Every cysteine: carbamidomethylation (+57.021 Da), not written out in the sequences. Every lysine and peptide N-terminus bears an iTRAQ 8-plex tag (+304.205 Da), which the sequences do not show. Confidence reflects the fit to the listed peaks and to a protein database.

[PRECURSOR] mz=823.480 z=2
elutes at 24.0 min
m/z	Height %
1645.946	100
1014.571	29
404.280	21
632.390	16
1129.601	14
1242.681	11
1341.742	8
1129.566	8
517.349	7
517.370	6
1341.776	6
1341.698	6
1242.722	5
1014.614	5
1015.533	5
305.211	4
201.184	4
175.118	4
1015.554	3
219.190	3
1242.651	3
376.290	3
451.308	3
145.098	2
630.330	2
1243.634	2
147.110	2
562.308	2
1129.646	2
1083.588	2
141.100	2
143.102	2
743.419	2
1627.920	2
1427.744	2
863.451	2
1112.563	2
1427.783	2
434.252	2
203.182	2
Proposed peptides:
#1 VLNGSQLGGQNVR | 99%
Formula: C62[13C]7H120N23[15N]O22
Share of listed intensity explained: 19%
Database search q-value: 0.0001
Order not fixed by the main ion series: G4-Q6, G8-V12
Assigned peaks: 175.118 y1, 630.330 y6, 743.419 y7, 1015.533 y10, 1129.566 y11, 1242.651 y12, 404.280 b1, 517.370 b2, 1112.563 y11-NH3, 376.290 a1, 305.211 cleaved tag

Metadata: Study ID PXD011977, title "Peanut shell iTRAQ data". The sample originates from Arachis hypogaea. Proteomic identification and quantitation of peanut shells under different treatment conditions. Samples were iTRAQ-labelled, pooled into two multiplexed sets, and each set was separated into high-pH reversed-phase fractions analysed by LC-MS/MS. Proteolysis was carried out with trypsin. Instrument used: TripleTOF 5600.